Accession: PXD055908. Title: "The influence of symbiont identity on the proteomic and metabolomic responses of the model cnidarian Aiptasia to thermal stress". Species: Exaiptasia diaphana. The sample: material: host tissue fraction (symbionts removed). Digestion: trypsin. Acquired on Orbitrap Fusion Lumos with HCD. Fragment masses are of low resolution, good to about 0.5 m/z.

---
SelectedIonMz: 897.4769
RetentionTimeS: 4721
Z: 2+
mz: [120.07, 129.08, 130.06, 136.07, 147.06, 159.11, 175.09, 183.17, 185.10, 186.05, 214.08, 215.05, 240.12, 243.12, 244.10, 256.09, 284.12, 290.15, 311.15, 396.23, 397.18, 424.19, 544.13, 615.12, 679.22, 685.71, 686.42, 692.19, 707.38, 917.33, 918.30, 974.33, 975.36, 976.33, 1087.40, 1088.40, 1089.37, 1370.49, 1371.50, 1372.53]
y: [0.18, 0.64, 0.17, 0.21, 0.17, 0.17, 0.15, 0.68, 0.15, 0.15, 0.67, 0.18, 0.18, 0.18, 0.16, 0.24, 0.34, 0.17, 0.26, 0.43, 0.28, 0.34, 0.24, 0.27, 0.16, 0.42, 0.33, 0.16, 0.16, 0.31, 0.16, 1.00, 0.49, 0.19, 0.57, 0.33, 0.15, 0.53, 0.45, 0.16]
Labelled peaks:
mz,ion
147.06,y1 +K
692.19,y6
917.33,y8 +PQ
974.33,y9 +G
1087.40,y10 +L
544.13,y10++
1370.49,y12 +PW
685.71,y12++
214.08,b2 +[+57.0215]-VG
311.15,b3 +P
424.19,b4 +L
707.38,b6 +PW
243.12,y2-NH3
186.05,a2
396.23,a4
679.22,a6
129.08,a1 or y1-H2O
159.11,immonium W
918.30,y8 isotope
975.36,y9 isotope
1088.40,y10 isotope
1371.50,y12 isotope
Proposed sequence: [+57.0215]-VGPLPWLGPQTEDSIK (0.70); alternatively other (0.30)
Precursor neutral mass: 1792.939 Da